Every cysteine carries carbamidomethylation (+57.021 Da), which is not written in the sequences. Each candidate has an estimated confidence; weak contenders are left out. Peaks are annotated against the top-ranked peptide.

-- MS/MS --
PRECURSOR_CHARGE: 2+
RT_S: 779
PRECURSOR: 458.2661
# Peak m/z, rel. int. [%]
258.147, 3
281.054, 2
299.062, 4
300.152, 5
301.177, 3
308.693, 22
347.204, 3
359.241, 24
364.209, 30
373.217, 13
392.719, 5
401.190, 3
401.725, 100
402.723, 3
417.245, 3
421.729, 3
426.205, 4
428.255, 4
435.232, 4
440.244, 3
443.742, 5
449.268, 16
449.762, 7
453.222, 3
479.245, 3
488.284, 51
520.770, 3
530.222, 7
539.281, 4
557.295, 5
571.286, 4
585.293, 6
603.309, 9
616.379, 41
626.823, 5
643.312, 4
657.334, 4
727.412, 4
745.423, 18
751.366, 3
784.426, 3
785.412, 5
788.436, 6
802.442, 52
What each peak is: 258.147 = EK internal; 300.152 = b3; 308.693 = y5++; 359.241 = y3; 364.209 = y6-H2O++; 373.217 = y6++; 392.719 = y7-H2O++; 401.725 = y7++; 428.255 = b4; 449.268 = parent-H2O++; 449.762 = parent-NH3++; 488.284 = y4; 539.281 = b5-H2O; 557.295 = b5; 616.379 = y5; 727.412 = y6-H2O; 745.423 = y6; 784.426 = y7-H2O; 785.412 = y7-NH3; 802.442 = y7
ID: LGEKELAR [firm, 99%]
Modified residues: none
Cleavages seen: 5 of 7
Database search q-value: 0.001
Neutral mass: 914.518 Da
Cleavage: one end was not made by the enzyme

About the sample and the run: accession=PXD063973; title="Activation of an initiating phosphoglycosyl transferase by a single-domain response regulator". The origin of the sample is Myxococcus xanthus DK 1622. Protein digestion was performed with trypsin. Mass spectrometer Orbitrap Exploris 480, fragmentation HCD.